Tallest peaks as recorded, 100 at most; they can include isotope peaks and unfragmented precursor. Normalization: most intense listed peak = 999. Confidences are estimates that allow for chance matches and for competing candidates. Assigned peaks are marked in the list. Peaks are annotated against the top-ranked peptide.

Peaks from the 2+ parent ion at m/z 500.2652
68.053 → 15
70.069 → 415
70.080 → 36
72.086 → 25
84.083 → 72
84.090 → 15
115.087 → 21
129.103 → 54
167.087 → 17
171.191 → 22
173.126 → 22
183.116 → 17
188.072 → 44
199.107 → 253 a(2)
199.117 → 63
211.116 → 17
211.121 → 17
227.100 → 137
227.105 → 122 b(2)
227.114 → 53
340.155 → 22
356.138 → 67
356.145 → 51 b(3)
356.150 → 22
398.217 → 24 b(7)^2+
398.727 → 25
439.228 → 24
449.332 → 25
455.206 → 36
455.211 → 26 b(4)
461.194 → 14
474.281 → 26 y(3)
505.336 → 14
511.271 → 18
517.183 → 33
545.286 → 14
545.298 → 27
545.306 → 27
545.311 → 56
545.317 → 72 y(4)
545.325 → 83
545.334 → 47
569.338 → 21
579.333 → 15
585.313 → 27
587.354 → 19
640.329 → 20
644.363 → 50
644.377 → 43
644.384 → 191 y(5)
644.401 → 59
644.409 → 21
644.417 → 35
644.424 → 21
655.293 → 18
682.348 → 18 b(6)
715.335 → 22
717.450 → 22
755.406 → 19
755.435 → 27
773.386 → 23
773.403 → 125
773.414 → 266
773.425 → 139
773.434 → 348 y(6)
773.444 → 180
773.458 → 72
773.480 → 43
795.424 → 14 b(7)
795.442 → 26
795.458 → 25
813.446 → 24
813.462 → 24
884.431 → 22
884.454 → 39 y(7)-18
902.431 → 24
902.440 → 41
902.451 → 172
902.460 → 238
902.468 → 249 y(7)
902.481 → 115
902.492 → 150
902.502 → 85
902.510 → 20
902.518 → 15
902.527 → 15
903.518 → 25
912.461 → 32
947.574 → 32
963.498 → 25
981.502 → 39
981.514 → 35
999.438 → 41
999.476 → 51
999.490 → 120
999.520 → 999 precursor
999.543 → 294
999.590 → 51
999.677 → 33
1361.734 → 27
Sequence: PEEVARLW
Conf.: 99%
Molecular formula: C46H70N12O13 | Share of listed intensity explained: 34% | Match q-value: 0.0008 | Protein's organism: Homo sapiens | Residues the ladder does not order: none

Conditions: The sample was taken from Homo sapiens. Sample details: strain: LCL 721.220; material: B-lymphoblast cell line; genotype: HLA-B*44:02 with tapasin; extract: MHC class I immunoaffinity purified peptides, acid eluted; fraction: 8. The peptides under study were measured in the absence of a protease digestion step. What were the spectra measured on? TripleTOF 5600.